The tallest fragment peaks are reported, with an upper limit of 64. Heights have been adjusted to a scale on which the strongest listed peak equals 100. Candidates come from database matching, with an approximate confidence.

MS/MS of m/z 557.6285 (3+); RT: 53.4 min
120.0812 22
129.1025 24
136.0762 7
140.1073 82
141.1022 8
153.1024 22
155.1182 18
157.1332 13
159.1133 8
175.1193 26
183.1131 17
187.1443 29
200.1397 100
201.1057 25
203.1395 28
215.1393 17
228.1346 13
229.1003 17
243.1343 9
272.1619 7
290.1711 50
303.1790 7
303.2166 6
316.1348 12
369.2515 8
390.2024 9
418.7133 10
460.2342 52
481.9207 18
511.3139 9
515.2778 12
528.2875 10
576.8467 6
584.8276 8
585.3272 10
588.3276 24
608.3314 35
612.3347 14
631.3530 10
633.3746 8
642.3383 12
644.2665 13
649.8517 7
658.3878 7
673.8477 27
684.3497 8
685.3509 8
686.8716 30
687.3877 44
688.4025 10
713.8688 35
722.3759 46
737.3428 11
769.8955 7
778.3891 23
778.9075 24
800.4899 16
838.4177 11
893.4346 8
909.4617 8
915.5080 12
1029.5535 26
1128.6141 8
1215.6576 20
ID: NIPMSVNDIVKPGMR
Probability correct: 99%
Mods: none
Calculated mass: 1669.8644 Da
Error: -0.4 ppm
Matched intensity: 50%
Cleavages seen: 12 of 14
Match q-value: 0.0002
From protein: DnaJ homolog subfamily B member 4 (DNAJB4, Q9UDY4)
Location: 276-290
Species: Homo sapiens
Neutral mass: 1669.864 Da
Stretches of unproven order: P12-M14
Fragment annotation:
200.14 a2
460.23 y4
722.38 y13(2+)
687.39 y6
713.87 y13-NH3(2+)
608.33 y11(2+)
673.85 y12(2+)
1029.55 y9
175.12 y1
201.11 internal-PM-CO
778.91 y14(2+)
588.33 y5
1215.66 y11
481.92 y13(3+)
229.10 internal-PM
800.49 y7
644.27 internal-PMSVND
228.13 b2
515.28 y9(2+)
316.13 internal-PMS
642.34 b6
915.51 y8
1128.61 y10

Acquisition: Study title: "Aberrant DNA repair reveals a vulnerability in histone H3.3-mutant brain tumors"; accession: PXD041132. Species: Homo sapiens. Experimental condition: strain: U2OS; material: cells (histone gel bands from total extract). Digest: trypsin. Instrument and fragmentation method: Q Exactive HF, HCD.